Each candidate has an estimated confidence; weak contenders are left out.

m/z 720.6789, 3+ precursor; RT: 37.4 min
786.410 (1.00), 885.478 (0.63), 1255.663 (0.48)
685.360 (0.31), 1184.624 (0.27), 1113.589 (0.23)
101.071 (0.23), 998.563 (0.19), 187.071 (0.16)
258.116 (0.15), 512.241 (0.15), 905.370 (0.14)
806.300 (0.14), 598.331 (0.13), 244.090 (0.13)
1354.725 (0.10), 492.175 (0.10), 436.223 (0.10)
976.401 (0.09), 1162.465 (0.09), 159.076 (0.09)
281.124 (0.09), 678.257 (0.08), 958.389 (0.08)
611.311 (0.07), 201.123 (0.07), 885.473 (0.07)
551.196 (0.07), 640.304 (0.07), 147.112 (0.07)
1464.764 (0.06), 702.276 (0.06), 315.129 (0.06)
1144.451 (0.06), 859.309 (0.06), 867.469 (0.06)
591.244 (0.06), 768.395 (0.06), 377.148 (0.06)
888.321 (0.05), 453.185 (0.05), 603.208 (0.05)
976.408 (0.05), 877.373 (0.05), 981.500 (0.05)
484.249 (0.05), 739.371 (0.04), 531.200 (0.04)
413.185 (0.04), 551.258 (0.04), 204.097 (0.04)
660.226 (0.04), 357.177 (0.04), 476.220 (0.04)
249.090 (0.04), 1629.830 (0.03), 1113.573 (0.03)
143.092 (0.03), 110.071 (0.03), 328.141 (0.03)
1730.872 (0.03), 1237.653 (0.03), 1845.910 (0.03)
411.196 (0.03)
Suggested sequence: ADQDTM(+15.99)QVAADIVTSSHVQK
Confidence: firm
PTMs: oxidation on M6
Theoretical neutral mass: 2159.0165 Da
Mass error: -0.7 ppm
Explained intensity: 75%
Cleavages seen: 14 of 19
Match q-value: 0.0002
From protein: Vitellogenin (EOD39_12989, A0A662YPP2)
Protein positions: 404-423
Order not shown by the fragments: A1-D2, M6-Q7, S16-Q19
Peak annotations:
147.112 → y1
598.331 → y5
685.360 → y6
786.410 → y7
885.478 → y8
998.563 → y9
1113.589 → y10
1184.624 → y11
1255.663 → y12
1354.725 → y13
1629.830 → y15
1730.872 → y16
1845.910 → y17
187.071 → b2
315.129 → b3
531.200 → b5
806.300 → b7
905.370 → b8
976.401 → b9
1162.465 → b11
768.395 → y7-H2O
867.469 → y8-H2O
1237.653 → y12-H2O
660.226 → b6-H2O
958.389 → b9-H2O
1144.451 → b11-H2O
159.076 → a2
877.373 → a8
201.123 → int VT
249.090 → int TM(+15.99)
357.177 → int VAAD
377.148 → int TM(+15.99)Q
411.196 → int SSHV
476.220 → int TM(+15.99)QV
492.175 → int QDTM(+15.99)
101.071 → Imm-Q
110.071 → Imm-H

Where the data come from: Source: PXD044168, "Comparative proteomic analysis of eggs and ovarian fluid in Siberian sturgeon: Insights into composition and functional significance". The sample was sourced from Acipenser baerii. The peptides come from proteins digested with trypsin. What were the spectra measured on? Orbitrap Exploris 480.